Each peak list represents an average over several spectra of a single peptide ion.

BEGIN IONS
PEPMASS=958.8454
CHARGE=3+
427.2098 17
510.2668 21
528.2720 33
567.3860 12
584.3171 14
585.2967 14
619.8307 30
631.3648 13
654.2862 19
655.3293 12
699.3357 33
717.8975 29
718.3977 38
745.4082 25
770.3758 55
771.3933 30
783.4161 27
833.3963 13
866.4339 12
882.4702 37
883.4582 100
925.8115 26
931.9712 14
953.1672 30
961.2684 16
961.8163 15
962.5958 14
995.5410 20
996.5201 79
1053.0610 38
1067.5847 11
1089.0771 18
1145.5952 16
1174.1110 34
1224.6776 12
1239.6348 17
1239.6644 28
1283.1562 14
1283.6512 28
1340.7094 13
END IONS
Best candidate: VPISMGNALPLTDMPLGTAIHNIEITR (99%)
Modified residues: none | Formula: C126H212N34O38S2 | Monoisotopic mass: 2873.5143 Da | Matched intensity: 75%
Assigned peaks:
427.2098  internal-PLTD
510.2668  b5-H2O
528.2720  b5
584.3171  y10²⁺
585.2967  b6
631.3648  y5
699.3357  b7
717.8975  y13²⁺
718.3977  y13²⁺ M+1
745.4082  y6
770.3758  b8
783.4161  y14²⁺
866.4339  b9-NH3
882.4702  y7
883.4582  b9
925.8115  y26³⁺
953.1672  precursor-NH3³⁺
995.5410  y8
996.5201  y18²⁺
1053.0610  y19²⁺
1145.5952  y21²⁺
1174.1110  y22²⁺
1239.6348  y23²⁺
1283.1562  y24²⁺
1283.6512  y24²⁺ M+1

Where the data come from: Organism(s): Zea mays. Method used for fragmentation: CID.